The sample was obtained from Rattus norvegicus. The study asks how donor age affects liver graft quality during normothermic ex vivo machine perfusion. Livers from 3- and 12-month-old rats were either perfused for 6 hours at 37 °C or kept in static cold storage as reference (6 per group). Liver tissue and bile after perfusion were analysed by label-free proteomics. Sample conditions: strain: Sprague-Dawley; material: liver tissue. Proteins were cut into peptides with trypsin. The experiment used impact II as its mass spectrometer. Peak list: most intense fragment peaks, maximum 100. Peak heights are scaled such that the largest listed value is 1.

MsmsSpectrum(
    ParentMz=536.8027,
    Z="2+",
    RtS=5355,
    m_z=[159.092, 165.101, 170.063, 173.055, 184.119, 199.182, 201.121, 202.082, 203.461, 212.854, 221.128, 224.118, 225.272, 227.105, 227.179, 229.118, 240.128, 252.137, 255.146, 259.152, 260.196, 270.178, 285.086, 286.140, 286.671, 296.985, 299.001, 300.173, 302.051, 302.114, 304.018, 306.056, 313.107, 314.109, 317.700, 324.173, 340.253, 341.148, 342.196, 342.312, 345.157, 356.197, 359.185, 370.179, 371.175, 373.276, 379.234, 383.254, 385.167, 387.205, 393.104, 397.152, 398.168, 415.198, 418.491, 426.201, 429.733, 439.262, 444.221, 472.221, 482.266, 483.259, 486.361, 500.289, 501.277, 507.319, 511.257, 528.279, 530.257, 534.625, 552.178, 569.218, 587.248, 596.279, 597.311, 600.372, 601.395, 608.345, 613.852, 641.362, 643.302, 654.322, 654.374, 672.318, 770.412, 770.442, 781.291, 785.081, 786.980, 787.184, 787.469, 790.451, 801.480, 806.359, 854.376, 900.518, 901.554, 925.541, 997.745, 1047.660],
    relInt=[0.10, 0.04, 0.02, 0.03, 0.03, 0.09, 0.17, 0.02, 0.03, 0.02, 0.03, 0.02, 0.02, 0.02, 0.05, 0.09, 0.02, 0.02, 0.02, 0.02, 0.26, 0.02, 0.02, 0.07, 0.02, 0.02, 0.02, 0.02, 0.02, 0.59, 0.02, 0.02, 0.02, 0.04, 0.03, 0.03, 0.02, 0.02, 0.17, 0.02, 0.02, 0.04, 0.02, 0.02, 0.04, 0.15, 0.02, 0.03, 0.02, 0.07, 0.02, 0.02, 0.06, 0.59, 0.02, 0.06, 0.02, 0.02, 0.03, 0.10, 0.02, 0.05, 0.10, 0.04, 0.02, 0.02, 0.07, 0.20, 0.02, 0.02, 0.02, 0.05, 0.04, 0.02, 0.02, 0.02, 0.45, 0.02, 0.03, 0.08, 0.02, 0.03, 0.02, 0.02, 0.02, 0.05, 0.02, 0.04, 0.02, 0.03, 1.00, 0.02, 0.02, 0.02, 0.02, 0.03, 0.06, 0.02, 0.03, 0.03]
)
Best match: GDIWDIILK
Confidence: very high, 99%
Elemental formula: C51H81N11O14; Mass error: -5.2 ppm; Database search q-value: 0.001; Source protein: Fatty-acid amide hydrolase 1 (Faah, P97612); Location: 528-536; Precursor neutral mass: 1071.591 Da; Residues the ladder does not order: G1-D2, L8-K9
Interpreted peaks: 260.196 = y2, 373.276 = y3, 486.361 = y4, 601.395 = y5, 787.469 = y6, 173.055 = b2, 286.140 = b3, 472.221 = b4, 587.248 = b5, 770.442 = y6-NH3, 444.221 = a4, 415.198 = internal DIW, 528.279 = internal IWDI, 159.092 = imm(W)